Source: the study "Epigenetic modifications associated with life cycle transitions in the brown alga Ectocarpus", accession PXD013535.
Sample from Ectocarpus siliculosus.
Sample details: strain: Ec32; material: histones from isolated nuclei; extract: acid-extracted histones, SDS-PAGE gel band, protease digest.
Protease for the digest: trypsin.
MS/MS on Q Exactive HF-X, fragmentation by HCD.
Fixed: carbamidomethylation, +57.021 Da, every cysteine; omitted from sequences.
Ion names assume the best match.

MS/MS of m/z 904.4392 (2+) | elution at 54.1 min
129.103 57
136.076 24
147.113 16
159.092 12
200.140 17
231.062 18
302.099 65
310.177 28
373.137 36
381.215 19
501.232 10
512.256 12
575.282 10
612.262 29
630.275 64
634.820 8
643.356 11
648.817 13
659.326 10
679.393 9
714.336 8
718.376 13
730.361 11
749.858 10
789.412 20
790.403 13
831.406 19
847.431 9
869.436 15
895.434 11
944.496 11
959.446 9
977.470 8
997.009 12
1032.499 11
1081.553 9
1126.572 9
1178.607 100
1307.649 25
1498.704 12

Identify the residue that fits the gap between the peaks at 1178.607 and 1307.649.
The gap equals 129.042 and corresponds to glutamate (E), which has a residue mass of 129.043.

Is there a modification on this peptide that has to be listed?
The answer is no.

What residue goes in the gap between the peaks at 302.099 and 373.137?
The two peaks differ by 71.038; this matches alanine (A), residue mass 71.037.

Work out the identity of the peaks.
y1: 147.113
y2: 310.177
y3: 381.215
y4: 512.256
y5: 659.326
y6: 730.361
y7: 831.406
y8: 944.496
y9: 1081.553
y10: 1178.607
y11: 1307.649
y12 2+: 718.376
y14 2+: 789.412
b2: 231.062
b3: 302.099
b4: 373.137
b5: 501.232
b6: 630.275
b9: 977.470
b11 2+: 575.282
b12 2+: 648.817
b13 2+: 714.336
b14: 1498.704
b14 2+: 749.858
y1-H2O: 129.103
b6-H2O: 612.262
parent-H2O 2+: 895.434
int AK: 200.140
Imm-Y: 136.076

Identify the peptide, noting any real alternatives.
DDAAKEPHLTAFMAYK
P(correct): 99%

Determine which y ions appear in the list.
y1, y2, y3, y4, y5, y6, y7, y8, y9, y10, y11, y12 and y14.

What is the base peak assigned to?
m/z 1178.607 is due to y10, that is, the last 10 residues (PHLTAFMAYK), charge 1+.

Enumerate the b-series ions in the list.
b2, b3, b4, b5, b6, b9, b11, b12, b13 and b14.

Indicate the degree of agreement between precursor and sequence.
The m/z calculates to 904.4378, so the error is +1.5 ppm.